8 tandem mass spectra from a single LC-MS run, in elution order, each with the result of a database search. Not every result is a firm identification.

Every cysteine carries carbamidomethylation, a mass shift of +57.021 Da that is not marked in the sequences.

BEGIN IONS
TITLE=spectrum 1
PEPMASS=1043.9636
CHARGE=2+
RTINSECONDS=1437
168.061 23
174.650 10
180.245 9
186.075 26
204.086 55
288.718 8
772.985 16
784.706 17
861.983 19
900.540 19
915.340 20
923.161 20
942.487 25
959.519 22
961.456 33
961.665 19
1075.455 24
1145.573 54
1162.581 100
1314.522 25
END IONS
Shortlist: unidentified
Neutral mass: 2085.913 Da

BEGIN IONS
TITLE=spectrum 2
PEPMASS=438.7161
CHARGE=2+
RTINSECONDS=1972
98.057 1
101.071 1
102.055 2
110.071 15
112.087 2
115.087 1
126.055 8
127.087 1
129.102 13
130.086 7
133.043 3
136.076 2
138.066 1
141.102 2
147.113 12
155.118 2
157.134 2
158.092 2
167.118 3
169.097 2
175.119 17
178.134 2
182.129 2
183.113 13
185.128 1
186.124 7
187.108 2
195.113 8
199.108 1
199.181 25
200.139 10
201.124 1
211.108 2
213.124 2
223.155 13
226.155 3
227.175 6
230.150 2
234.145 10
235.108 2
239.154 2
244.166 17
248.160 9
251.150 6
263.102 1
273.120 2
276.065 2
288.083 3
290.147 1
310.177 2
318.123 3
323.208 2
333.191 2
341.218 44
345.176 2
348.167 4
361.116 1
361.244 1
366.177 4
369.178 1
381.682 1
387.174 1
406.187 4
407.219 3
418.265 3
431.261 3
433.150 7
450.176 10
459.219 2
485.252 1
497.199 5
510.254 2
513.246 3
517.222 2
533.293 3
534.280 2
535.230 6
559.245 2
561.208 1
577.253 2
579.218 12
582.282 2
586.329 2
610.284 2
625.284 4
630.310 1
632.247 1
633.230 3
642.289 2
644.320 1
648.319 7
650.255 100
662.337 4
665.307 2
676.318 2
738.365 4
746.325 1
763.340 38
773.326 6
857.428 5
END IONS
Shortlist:
  ILAECDR (95%)
Molecular formula: C35H61N11O13S
Precursor mass error: +0.6 ppm
Share of listed intensity explained: 40%
Neutral mass: 875.418 Da
Peak annotations:
ion	m/z
y1 +R	175.119
y2 +D	290.147
y3 +C	450.176
y4 +E	579.218
y5 +A	650.255
y6 +L	763.340
b2 +IL	227.175
y1-NH3	158.092
y2-NH3	273.120
y3-NH3	433.150
y4-H2O	561.208
y5-H2O	632.247
y5-NH3	633.230
a2	199.181
int AEC	361.116
imm E	102.055
imm R-NH3	112.087
imm C(cam)	133.043
Looks chimeric with: HIDFESK (2+), giving y1 147.113, y2 234.145, b2 251.150, b3 366.177, y4 510.254, b4 513.246, y5 625.284, b5 642.289, y6 738.365

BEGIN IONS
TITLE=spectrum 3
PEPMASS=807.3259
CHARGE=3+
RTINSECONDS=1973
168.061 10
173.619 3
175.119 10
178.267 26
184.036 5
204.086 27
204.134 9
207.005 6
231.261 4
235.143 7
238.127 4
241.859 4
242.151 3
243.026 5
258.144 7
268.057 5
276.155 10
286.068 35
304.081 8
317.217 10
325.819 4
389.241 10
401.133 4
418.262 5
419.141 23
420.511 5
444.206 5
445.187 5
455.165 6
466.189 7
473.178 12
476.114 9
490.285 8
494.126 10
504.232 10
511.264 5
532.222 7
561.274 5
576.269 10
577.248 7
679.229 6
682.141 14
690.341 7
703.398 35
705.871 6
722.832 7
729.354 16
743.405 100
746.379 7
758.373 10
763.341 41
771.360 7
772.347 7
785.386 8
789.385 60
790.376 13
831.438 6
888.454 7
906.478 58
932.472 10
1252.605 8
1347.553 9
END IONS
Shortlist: no confident match
Neutral mass: 2418.956 Da

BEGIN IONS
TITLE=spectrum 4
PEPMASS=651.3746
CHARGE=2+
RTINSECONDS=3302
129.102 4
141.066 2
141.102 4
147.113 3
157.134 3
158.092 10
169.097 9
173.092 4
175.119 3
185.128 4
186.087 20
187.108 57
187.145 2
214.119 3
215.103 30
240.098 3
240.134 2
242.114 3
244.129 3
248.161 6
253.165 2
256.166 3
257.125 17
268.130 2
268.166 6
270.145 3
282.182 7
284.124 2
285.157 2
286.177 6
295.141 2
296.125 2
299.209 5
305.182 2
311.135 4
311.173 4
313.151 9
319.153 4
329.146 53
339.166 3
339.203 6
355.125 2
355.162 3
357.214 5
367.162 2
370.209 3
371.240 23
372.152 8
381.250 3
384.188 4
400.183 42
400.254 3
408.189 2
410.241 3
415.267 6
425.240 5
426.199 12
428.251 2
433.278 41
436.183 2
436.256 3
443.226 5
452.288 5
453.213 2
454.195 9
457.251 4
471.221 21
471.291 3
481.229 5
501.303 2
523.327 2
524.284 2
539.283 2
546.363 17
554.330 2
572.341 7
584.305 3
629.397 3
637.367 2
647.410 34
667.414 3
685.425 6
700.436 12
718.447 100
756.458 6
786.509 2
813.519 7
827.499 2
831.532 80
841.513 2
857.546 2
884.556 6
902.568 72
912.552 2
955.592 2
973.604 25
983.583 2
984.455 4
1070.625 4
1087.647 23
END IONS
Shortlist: unassigned
Neutral mass: 1300.735 Da

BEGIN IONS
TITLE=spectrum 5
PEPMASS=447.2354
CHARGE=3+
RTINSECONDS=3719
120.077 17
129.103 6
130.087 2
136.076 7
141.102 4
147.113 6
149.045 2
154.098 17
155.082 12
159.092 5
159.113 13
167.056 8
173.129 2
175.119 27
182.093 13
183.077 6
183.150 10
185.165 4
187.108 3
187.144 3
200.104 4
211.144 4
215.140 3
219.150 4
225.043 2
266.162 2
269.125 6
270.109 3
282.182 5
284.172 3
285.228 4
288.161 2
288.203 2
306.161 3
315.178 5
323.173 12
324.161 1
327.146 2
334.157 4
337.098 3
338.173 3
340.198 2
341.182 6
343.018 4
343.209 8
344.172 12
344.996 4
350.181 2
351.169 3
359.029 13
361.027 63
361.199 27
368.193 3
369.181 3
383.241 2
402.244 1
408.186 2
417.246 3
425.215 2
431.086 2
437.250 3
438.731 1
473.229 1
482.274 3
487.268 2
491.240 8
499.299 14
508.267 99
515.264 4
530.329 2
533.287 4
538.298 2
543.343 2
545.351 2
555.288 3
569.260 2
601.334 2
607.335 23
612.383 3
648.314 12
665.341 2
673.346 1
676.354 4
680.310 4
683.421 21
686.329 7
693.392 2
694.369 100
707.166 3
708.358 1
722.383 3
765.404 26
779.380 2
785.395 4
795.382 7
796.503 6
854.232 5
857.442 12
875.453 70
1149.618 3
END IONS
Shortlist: unidentified
Neutral mass: 1338.684 Da

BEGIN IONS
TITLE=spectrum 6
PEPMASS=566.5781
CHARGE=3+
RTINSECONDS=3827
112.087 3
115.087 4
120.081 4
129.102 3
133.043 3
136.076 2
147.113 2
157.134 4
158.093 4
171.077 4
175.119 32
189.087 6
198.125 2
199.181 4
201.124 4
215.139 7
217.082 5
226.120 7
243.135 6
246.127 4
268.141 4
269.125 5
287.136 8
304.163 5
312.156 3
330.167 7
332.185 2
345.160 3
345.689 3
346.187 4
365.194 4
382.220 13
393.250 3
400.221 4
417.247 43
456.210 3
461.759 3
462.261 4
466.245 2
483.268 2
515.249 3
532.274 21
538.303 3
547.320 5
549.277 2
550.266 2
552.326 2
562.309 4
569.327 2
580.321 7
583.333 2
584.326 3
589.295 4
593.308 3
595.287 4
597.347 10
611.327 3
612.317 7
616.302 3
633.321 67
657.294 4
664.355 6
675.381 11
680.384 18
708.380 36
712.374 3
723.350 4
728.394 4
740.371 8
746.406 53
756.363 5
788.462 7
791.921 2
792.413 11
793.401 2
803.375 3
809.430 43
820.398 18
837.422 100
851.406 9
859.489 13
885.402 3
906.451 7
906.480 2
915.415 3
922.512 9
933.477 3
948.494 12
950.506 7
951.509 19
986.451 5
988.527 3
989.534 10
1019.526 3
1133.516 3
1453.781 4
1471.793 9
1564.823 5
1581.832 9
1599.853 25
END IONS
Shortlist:
  NTMSMFTEVCNHAR (60%)
Neutral mass: 1696.712 Da
Peak annotations:
ion	m/z
y1 +R	175.119
y5	657.294
y6 +V	756.363
y7 +E	885.402
y8 +T	986.451
y9 +F	1133.516
y1-NH3	158.093
imm R-NH3	112.087
imm F	120.081
imm C(cam)	133.043
Looks chimeric with: AICIQSVVSR (2+), giving b3 345.160, y5 547.320, y6 675.381, y7 788.462, y8 948.494

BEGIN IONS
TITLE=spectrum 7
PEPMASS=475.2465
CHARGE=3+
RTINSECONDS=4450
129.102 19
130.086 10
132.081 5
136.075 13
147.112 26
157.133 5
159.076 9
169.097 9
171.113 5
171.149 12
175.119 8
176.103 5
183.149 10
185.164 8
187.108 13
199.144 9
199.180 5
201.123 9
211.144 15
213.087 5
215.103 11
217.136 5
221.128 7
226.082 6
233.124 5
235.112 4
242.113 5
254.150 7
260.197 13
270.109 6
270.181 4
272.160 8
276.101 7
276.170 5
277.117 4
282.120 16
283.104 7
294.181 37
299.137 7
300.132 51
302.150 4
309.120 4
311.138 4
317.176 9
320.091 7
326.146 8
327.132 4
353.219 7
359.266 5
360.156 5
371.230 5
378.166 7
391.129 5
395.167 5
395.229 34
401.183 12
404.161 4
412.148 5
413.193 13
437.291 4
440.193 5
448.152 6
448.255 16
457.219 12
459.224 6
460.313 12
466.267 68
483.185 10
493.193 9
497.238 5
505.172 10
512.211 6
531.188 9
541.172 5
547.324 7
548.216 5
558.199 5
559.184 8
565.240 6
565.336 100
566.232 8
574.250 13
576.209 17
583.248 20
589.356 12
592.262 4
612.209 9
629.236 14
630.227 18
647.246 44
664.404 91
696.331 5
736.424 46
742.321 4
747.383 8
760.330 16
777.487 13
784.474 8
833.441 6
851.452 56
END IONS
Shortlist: no confident match
Neutral mass: 1422.718 Da
A peptide near this m/z would explain some peaks: VDFETVLK (2+), giving y1 147.112, b2 215.103, y2 260.197, y3 359.266, y4 460.313, y5 589.356, b5 592.262, y6 736.424, y7 851.452

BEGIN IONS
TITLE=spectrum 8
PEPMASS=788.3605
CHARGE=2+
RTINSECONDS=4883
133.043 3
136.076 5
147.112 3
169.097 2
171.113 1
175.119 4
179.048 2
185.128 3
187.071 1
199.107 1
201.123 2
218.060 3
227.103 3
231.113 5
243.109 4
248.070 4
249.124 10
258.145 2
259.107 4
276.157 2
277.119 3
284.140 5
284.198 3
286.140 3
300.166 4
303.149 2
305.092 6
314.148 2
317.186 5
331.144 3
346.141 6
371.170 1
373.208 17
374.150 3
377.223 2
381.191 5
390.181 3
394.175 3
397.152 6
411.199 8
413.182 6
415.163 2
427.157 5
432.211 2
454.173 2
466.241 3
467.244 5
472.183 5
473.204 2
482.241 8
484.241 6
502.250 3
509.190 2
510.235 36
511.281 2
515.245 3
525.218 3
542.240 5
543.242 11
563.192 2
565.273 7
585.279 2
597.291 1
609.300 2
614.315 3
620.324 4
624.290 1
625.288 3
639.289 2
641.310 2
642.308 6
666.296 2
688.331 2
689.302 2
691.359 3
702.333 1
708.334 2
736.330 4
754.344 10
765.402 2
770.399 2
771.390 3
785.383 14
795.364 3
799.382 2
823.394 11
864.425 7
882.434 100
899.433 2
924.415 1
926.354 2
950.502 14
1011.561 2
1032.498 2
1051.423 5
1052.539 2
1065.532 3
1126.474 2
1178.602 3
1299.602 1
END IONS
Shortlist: no peptide assigned
Neutral mass: 1574.706 Da

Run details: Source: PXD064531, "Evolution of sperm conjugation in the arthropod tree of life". Experimental condition: organism: Cuerna striata; material: spermatostyles (pooled from several males); extract: SDS-PAGE gel slice, in-gel tryptic digest; fraction: gel slice 3. Digestion enzyme: trypsin. Instrument used: Orbitrap Fusion Lumos.